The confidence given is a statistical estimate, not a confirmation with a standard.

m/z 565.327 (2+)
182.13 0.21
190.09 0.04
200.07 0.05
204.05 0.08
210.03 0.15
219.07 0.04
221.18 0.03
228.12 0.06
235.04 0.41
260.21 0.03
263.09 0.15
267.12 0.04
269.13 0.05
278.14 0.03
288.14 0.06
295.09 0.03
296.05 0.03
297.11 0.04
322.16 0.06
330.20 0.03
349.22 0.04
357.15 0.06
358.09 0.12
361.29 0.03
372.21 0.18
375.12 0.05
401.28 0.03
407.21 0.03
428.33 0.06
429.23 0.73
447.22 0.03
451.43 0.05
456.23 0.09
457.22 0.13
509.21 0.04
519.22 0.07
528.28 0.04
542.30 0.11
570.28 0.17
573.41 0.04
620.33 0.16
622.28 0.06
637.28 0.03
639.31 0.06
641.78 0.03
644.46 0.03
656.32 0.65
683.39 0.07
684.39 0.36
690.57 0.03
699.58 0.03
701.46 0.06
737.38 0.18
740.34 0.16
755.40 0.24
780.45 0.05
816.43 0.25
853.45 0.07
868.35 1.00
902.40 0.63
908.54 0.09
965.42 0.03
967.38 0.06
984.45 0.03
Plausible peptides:
  QVFVNLGPAGK, 99%
Modifications: none | Molecular formula: C52H84N14O14 | Monoisotopic mass: 1128.6291 Da | Share of listed intensity explained: 56% | Bond coverage: 7 of 10 | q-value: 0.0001
Peak annotations:
204.05 → y2+
372.21 → y4+
429.23 → y5+
542.30 → y6+
656.32 → y7+
755.40 → y8+
902.40 → y9+
228.12 → b2+
375.12 → b3+
701.46 → b6+
639.31 → y7-NH3+
737.38 → y8-H2O+
984.45 → y10-NH3+
210.03 → b2-H2O+
357.15 → b3-H2O+
358.09 → b3-NH3+
456.23 → b4-H2O+
457.22 → b4-NH3+
570.28 → b5-H2O+
683.39 → b6-H2O+
684.39 → b6-NH3+
740.34 → b7-H2O+
908.54 → b9-H2O+
965.42 → b10-H2O+
200.07 → a2+

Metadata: Organism(s): Leishmania donovani. Experimental condition: strain: HU3; material: promastigote cells; time: mid-logarithmic growth phase; medium: RPMI with 10% fetal bovine serum and hemin. enzyme=trypsin. Instrument = LTQ Orbitrap Velos. MS2 resolution: low (0.5 m/z tolerance).